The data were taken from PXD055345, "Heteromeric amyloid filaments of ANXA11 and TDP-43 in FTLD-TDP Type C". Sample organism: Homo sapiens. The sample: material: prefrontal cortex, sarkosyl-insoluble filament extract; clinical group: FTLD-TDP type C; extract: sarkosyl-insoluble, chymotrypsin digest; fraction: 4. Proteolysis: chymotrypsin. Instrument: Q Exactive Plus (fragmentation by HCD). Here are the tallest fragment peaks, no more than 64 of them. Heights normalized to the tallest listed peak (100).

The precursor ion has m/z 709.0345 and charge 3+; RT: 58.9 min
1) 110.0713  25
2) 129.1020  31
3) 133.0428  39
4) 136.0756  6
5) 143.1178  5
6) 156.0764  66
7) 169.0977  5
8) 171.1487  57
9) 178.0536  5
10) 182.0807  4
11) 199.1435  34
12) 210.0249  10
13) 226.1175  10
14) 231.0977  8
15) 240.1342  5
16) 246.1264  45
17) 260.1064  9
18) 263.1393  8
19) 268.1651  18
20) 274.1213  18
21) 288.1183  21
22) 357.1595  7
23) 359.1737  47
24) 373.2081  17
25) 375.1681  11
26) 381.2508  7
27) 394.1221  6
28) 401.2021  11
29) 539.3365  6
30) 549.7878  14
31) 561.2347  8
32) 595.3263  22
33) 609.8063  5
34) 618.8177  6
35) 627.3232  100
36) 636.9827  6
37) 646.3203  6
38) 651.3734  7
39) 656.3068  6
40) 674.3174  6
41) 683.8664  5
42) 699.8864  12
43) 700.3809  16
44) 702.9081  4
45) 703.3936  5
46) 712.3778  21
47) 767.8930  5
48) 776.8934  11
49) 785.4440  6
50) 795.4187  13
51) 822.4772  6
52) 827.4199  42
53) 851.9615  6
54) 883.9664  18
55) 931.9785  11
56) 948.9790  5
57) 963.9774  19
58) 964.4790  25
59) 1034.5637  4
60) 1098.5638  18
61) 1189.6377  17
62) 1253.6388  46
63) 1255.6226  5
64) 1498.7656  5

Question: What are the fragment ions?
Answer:
110.0713,imm. H
133.0428,imm. C(cam)
156.0764,y1
171.1487,a2
199.1435,b2
226.1175,PQ internal
231.0977,TE internal
246.1264,C(cam)I-CO internal
260.1064,VC(cam) internal
268.1651,GIP internal
274.1213,C(cam)I internal
288.1183,TEG internal
357.1595,C(cam)IT-H2O internal
359.1737,b3
375.1681,C(cam)IT internal
401.2021,ITEG internal
539.3365,y4
595.3263,y10-CH4SO^2
627.3232,y10^2
683.8664,y11^2
712.3778,y12^2
767.8930,y13-H2O^2
776.8934,y13^2
785.4440,y6
795.4187,y14-CH4SO^2
827.4199,y14^2
851.9615,y15-CH4SO^2
883.9664,y15^2
931.9785,y16-CH4SO^2
963.9774,y16^2
964.4790,y16^2 M+1
1189.6377,y10-CH4SO
1253.6388,y10

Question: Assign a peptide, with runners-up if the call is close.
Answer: VVC(cam)ITEGIPQQDM(ox)VRVKH
Estimated probability: 99%

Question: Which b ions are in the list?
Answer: b2 and b3.

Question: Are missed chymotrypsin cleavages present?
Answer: No missed cleavages.